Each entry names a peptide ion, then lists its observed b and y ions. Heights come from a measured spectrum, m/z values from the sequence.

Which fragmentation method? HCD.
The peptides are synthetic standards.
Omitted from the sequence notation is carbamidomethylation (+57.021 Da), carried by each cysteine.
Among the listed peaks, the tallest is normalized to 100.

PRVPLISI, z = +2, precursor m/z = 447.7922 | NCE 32
* 563.37 [100] b5
* 219.13 [68] y2
* 676.45 [66] b6
* 132.10 [30] y1
* 353.23 [22] b3
* 763.48 [21] b7
* 225.64 [5] b4^2
* 254.16 [4] b2
* 382.24 [3] b7^2
* 332.22 [2] y3
* 450.28 [2] b4

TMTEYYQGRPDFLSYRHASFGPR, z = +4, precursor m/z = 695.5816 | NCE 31
* 849.74 [100] y21^3
* 773.05 [32] y19^3
* 719.37 [28] y12^2
* 718.69 [17] y18^3
* 233.10 [14] b2
* 816.06 [14] y20^3
* 893.42 [8] y22^3
* 664.34 [7] y17^3
* 825.41 [7] y14^2
* 621.65 [4] y16^3
* 771.39 [4] y7
* 334.14 [3] b3
* 386.20 [3] y7^2
* 175.12 [1] y1

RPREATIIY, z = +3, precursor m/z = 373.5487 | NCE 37
* 356.20 [100] b6^2
* 182.08 [83] y1
* 412.74 [20] b7^2
* 270.16 [17] b4^2
* 305.67 [16] b5^2
* 711.39 [13] b6
* 824.47 [7] b7
* 254.16 [6] b2
* 410.26 [5] b3
* 205.63 [4] b3^2
* 295.17 [3] y2
* 610.34 [3] b5
* 469.28 [2] b8^2

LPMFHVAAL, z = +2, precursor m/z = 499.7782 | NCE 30
* 443.24 [100] y8^2
* 203.14 [33] y2
* 885.47 [31] y8
* 132.10 [24] y1
* 626.31 [20] b5
* 398.71 [19] b7^2
* 211.14 [16] b2
* 363.19 [16] b6^2
* 788.41 [14] y7
* 434.23 [11] b8^2
* 725.38 [10] b6
* 796.42 [10] b7
* 867.45 [9] b8
* 274.18 [6] y3
* 313.66 [5] b5^2
* 510.30 [5] y5

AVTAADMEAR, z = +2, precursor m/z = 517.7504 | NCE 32
* 864.39 [100] y8
* 692.30 [83] y6
* 763.34 [44] y7
* 171.11 [39] b2
* 621.27 [37] y5
* 506.24 [29] y4
* 246.16 [15] y2
* 272.16 [14] b3
* 175.12 [7] y1
* 375.20 [6] y3
* 432.70 [4] y8^2
* 343.20 [3] b4
* 382.17 [2] y7^2

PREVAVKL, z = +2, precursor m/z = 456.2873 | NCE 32
* 652.38 [100] b6
* 553.31 [61] b5
* 260.20 [23] y2
* 780.47 [10] b7
* 132.10 [5] y1
* 482.27 [5] b4
* 254.16 [4] b2
* 277.16 [3] b5^2
* 383.20 [3] b3
* 390.74 [2] b7^2

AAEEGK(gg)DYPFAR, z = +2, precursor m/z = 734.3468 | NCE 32
* 490.28 [100] y4
* 653.34 [82] y5
* 768.37 [75] y6
* 1067.53 [73] y8
* 1196.57 [35] y9
* 143.08 [31] b2
* 1010.51 [22] y7
* 272.12 [20] b3
* 175.12 [17] y1
* 1325.61 [12] y10
* 246.16 [11] y2
* 393.22 [10] y3
* 534.27 [7] y8^2
* 505.76 [6] y7^2
* 698.83 [6] y11^2
* 401.17 [5] b4
* 815.35 [5] b7
* 598.79 [4] y9^2
* 663.31 [4] y10^2
* 700.33 [4] b6
* 458.19 [3] b5
* 978.42 [2] b8

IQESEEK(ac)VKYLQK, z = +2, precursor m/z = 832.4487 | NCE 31
* 242.15 [100] b2
* 1422.75 [82] y11
* 679.41 [59] y5
* 1293.70 [51] y10
* 775.91 [45] y12^2
* 551.32 [44] y4
* 778.48 [35] y6
* 1077.63 [32] y8
* 371.19 [29] b3
* 948.59 [28] y7
* 1276.64 [28] b10
* 711.88 [27] y11^2
* 275.17 [26] y2
* 388.26 [26] y3
* 1206.67 [22] y9
* 147.11 [20] y1
* 647.36 [16] y10^2
* 1389.73 [14] b11
* 985.48 [13] b8
* 886.42 [9] b7
* 458.22 [4] b4
* 1517.78 [4] b12
* 1113.58 [3] b9

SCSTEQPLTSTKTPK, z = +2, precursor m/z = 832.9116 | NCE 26
* 972.57 [100] y9
* 709.38 [30] y13^2
* 244.17 [27] y2
* 1100.63 [27] y10
* 693.25 [20] b6
* 565.19 [17] b5
* 248.07 [16] b2
* 1421.66 [15] b13
* 1417.75 [14] y13
* 661.39 [13] y6
* 1229.67 [11] y11
* 345.21 [10] y3
* 762.44 [10] y7
* 789.40 [8] y14^2
* 665.86 [4] y12^2
* 1004.44 [4] b9
* 436.15 [3] b4
* 574.36 [3] y5
* 903.39 [3] b8
* 335.10 [2] b3

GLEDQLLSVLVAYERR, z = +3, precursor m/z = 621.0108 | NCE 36
* 845.96 [100] y14^2
* 781.44 [93] y13^2
* 603.35 [82] y10^2
* 723.92 [82] y12^2
* 659.90 [58] y11^2
* 546.81 [55] y9^2
* 171.11 [45] b2
* 175.12 [28] y1
* 331.22 [28] y2
* 503.30 [14] y8^2
* 694.36 [14] y5
* 1092.62 [12] y9
* 453.76 [10] y7^2
* 906.52 [10] y7
* 793.43 [9] y6
* 1205.70 [7] y10
* 300.16 [4] b3
* 397.22 [4] y6^2
* 623.33 [4] y4
* 1005.58 [4] y8
* 415.18 [3] b4
* 1318.78 [2] y11
* 166.11 [1] y2^2
* 347.69 [1] y5^2

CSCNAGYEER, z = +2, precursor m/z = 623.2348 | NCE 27
* 653.29 [100] y5
* 998.40 [59] y8
* 838.37 [37] y7
* 724.33 [34] y6
* 248.07 [24] b2
* 433.20 [23] y3
* 593.18 [20] b5
* 499.70 [15] y8^2
* 304.16 [14] y2
* 408.10 [14] b3
* 596.27 [14] y4
* 175.12 [12] y1
* 1085.43 [12] y9
* 522.14 [8] b4

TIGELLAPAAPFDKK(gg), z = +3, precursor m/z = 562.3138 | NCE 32
* 748.40 [100] y5
* 374.70 [53] y5^2
* 987.53 [45] y8
* 651.35 [22] y4
* 819.44 [21] y6
* 698.41 [18] b7
* 215.14 [16] b2
* 494.27 [15] y8^2
* 504.28 [15] y3
* 389.25 [14] y2
* 890.47 [11] y7
* 1058.56 [9] y9
* 261.16 [8] y1
* 514.29 [6] b5
* 627.37 [6] b6
* 272.16 [5] b3
* 401.20 [5] b4
* 866.50 [5] b9
* 326.18 [4] y4^2
* 410.22 [4] y6^2
* 529.79 [3] y9^2
* 586.33 [2] y10^2
* 795.46 [2] b8
* 1171.65 [2] y10

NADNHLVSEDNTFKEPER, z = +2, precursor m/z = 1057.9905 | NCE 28
* 1450.68 [100] y12
* 1351.61 [97] y11
* 1563.76 [63] y13
* 907.94 [61] y15^2
* 401.21 [53] y3
* 665.30 [53] b6
* 552.22 [47] b5
* 764.37 [47] b7
* 1020.51 [37] y8
* 965.45 [29] y16^2
* 850.92 [26] y14^2
* 1135.54 [21] y9
* 1714.77 [21] b15
* 1095.47 [18] b10
* 530.26 [16] y4
* 1264.58 [16] y10
* 1585.72 [13] b14
* 851.40 [11] b8